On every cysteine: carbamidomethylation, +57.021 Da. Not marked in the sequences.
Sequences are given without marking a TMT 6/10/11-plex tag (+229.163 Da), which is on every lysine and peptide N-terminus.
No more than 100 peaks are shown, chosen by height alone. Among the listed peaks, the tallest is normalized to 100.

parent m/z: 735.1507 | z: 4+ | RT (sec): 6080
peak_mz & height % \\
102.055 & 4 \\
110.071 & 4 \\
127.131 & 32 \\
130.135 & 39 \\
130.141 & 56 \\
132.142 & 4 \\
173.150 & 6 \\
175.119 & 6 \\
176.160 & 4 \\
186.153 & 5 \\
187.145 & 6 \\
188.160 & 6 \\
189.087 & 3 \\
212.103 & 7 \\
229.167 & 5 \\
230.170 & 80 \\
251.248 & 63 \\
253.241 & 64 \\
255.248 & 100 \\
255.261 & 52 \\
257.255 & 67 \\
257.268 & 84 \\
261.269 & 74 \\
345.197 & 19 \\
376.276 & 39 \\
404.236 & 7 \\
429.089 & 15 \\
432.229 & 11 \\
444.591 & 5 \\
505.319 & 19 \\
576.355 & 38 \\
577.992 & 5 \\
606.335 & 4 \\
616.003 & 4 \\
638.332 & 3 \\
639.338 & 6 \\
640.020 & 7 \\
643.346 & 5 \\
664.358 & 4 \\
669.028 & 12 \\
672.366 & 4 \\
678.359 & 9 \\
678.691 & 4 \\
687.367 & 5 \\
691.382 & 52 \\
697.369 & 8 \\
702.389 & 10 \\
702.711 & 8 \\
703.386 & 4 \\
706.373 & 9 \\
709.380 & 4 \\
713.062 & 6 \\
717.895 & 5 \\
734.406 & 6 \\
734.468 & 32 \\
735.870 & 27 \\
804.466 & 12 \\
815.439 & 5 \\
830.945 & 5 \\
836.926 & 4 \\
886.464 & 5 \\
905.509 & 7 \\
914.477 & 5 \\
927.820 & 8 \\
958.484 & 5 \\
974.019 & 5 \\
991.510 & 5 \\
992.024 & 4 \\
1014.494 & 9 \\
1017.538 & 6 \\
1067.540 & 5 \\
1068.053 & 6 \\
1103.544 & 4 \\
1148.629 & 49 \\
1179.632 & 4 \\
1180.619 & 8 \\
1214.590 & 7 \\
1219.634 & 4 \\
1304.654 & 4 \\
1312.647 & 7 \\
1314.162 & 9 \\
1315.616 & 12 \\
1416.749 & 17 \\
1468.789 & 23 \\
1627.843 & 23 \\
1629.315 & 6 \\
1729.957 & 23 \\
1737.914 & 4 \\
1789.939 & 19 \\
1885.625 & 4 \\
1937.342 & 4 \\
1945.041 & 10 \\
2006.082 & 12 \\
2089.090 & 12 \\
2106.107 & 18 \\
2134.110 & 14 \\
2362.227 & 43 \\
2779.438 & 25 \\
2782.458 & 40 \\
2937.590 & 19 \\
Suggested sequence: DSPFKDERPNISTSTLDAEK
Assignment confidence: confident
Theoretical neutral mass: 2936.5700 Da | Error: +1.3 ppm | Share of listed intensity explained: 38% | Bond coverage: 11 of 19 | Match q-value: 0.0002 | Protein's organism: Cyprinodon variegatus | Precursor neutral mass: 2936.574 Da | Order taken from the database: P3-D6, R8-I11, S12-S14
Identified fragments: [(376.276, "y1"), (505.319, "y2"), (576.355, "y3"), (691.382, "y4"), (804.466, "y5"), (905.509, "y6"), (1180.619, "y9"), (830.945, "y13++"), (1789.939, "y14"), (345.197, "b1"), (432.229, "b2"), (1148.629, "b6"), (639.338, "b7++"), (678.359, "b14+++"), (2134.110, "b15"), (2362.227, "b17"), (886.464, "y14-H2O++"), (1416.749, "b8-NH3"), (1627.843, "b10-NH3"), (914.477, "b12-NH3++"), (404.236, "a2"), (2106.107, "a15"), (102.055, "imm. E"), (230.170, "intact tag"), (127.131, "reporter"), (130.135, "reporter"), (130.141, "reporter"), (678.691, "b14+++ iso1")]

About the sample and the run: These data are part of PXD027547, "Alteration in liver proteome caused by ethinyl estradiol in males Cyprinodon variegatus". Organism: Cyprinodon variegatus. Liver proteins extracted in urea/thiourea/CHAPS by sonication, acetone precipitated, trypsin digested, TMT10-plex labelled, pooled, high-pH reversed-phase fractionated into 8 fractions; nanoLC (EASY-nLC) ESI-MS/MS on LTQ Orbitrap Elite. Conditions of this sample: run type: fraction series; material: liver; sex: male; TMT mix: 5 ethinyl estradiol 100 ng/L pools and 5 solvent control (DMSO) pools; time: 7 days exposure. The peptides result from digestion with trypsin. MS used: LTQ Orbitrap Elite.